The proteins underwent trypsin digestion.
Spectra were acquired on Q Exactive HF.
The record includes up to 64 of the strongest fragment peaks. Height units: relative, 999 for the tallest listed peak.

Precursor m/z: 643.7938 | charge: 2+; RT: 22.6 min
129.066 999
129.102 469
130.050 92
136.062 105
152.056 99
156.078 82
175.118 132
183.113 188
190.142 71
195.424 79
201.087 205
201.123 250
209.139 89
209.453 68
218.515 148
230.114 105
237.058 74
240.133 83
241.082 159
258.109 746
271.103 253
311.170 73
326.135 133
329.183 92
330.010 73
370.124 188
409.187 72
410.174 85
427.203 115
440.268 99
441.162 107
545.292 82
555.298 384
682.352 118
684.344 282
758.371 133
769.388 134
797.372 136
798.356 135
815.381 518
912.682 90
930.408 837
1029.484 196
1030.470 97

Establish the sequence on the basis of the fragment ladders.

The 2+ precursor at m/z 643.7938 corresponds to a neutral mass of 1285.573 Da.

The y series goes from the C-terminus, and its starting value is water plus a proton (19.018):
y2 271.103: +252.085 = a gap, perhaps D + H
y3 427.203: +156.100 = R
y4 555.298: +128.095 = K
y5 684.344: +129.046 = E
y6 815.381: +131.037 = M
y7 930.408: +115.027 = D
y8 1029.484: +99.076 = V
The last y ion falls 257.10 short of MH+, which corresponds to a gap, perhaps E + Q

We read the b series from the N-terminus, starting from a proton (1.007):
b? 129.066: +128.059 = a gap, perhaps Q, or A + G
b? 258.109: +129.043 = E

Reading, N- to C-terminus: [gap 128.059]EVDMEKR[gap 252.085] (unresolved stretches are given as masses).

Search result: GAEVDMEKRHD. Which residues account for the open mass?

Gap 128.059 -> GA (128.059)
Gap 252.085 -> HD (252.086)
The peptide's calculated mass is 1285.572 Da.

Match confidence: 99%
Fragment annotation: 129.066 b2, 201.087 internal AE, 230.114 a3, 258.109 b3, 271.103 y2, 409.187 y3-H2O, 410.174 y3-NH3, 427.203 y3, 555.298 y4, 684.344 y5, 797.372 y6-H2O, 798.356 y6-NH3, 815.381 y6, 930.408 y7, 1029.484 y8